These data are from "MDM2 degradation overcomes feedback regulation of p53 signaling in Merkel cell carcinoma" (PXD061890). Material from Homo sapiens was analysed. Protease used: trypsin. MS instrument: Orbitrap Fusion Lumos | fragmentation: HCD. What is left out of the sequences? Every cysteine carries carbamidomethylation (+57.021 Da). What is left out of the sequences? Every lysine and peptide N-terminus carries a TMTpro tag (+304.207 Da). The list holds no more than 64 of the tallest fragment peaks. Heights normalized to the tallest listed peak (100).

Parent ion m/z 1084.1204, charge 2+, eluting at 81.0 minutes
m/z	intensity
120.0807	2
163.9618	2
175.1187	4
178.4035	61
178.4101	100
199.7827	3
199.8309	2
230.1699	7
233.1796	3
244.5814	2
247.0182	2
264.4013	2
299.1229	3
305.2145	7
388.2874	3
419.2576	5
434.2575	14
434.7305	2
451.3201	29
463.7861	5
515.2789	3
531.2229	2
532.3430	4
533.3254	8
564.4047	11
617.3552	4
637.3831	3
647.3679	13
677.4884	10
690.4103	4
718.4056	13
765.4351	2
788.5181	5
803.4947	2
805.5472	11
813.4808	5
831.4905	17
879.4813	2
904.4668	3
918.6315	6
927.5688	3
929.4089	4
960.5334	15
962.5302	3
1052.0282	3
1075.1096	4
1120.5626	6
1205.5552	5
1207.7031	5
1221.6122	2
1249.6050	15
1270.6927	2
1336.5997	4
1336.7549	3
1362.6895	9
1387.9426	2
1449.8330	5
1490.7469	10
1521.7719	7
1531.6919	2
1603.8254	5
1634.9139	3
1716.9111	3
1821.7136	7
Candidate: EVNALECEIQLLK
Chance of being right: 99%
Monoisotopic mass: 2166.2215 Da | Matched intensity: 47% | Backbone bonds with an ion: 12 of 12 | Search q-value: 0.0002 | Observed mass: 2166.226 Da | Order taken from the database: none
Assignments: 305.21 is cleaved tag, 434.26 is b1+, 451.32 is y1+, 531.22 is internal-CEIQ, 533.33 is b2+, 564.40 is y2+, 647.37 is b3+, 677.49 is y3+, 690.41 is a4+, 718.41 is b4+, 788.52 is y4-NH3+, 803.49 is a5+, 805.55 is y4+, 813.48 is b5-H2O+, 831.49 is b5+, 918.63 is y5+, 960.53 is b6+, 1075.11 is p-H2O++, 1120.56 is b7+, 1207.70 is y7+, 1221.61 is a8+, 1249.61 is b8+, 1336.75 is y8+, 1362.69 is b9+, 1449.83 is y9+, 1490.75 is b10+, 1603.83 is b11+, 1634.91 is y11+, 1716.91 is b12+